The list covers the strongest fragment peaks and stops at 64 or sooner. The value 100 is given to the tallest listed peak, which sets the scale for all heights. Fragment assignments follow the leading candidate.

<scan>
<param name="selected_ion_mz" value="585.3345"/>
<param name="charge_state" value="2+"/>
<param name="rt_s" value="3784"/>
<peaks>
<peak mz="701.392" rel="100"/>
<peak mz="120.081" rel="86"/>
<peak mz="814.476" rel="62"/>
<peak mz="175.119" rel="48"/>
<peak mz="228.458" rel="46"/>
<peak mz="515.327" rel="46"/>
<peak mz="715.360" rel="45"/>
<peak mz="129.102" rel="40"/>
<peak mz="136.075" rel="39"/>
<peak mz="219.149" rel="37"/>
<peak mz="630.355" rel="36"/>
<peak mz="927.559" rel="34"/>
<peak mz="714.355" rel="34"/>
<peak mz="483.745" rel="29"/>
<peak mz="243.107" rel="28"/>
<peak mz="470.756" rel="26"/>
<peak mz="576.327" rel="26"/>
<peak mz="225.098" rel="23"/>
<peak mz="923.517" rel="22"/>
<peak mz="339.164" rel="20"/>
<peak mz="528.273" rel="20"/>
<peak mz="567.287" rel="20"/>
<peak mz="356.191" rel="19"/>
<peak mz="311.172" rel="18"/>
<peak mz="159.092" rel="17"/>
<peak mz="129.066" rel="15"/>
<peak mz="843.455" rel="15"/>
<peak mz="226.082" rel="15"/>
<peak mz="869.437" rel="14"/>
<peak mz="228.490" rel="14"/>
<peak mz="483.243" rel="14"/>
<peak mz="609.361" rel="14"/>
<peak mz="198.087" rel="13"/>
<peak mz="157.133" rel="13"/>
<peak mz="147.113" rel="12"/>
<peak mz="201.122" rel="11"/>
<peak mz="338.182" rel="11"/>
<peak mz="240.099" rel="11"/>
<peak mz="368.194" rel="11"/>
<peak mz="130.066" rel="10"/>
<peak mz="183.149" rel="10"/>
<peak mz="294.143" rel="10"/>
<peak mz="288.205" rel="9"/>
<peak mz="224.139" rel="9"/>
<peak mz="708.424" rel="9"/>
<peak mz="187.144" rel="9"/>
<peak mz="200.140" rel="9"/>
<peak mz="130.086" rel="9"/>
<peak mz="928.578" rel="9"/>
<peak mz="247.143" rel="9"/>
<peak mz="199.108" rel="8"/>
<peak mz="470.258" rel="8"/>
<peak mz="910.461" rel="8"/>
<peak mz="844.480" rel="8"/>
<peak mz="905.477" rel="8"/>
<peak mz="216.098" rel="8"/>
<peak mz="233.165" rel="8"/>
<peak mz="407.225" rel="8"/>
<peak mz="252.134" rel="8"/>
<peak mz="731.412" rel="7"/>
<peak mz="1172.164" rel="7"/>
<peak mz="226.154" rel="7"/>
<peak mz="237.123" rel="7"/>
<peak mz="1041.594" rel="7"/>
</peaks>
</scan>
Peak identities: 175.119 is y_1 +R; 515.327 is y_4 +IQV; 630.355 is y_5 +D; 701.392 is y_6 +A; 814.476 is y_7 +L; 927.559 is y_8 +L; 1041.594 is y_9 +N; 243.107 is b_2 +QN; 356.191 is b_3 +L; 225.098 is b_2-H2O; 226.082 is b_2-NH3; 338.182 is b_3-H2O; 339.164 is b_3-NH3; 576.327 is parent-H2O++
Top candidate: QNLLADIQVR
Confidence in the match: 99%
Lower-ranked matches: none close
Molecular formula: C50H88N16O16
Calculated mass: 1168.6564 Da
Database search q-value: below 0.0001
Source protein: Structure-specific endonuclease subunit EME1 (EME1, Q96AY2)
Position in protein: 524-533
Observed mass: 1168.654 Da
Residues the ladder does not order: I7-V9

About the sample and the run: The biological source of the sample is Homo sapiens. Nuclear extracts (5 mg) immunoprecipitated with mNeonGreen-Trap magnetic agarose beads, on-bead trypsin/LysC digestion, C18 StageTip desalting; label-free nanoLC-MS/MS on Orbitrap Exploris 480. Cleaved with trypsin. The spectra come from Orbitrap Exploris 480, and fragmentation was by HCD.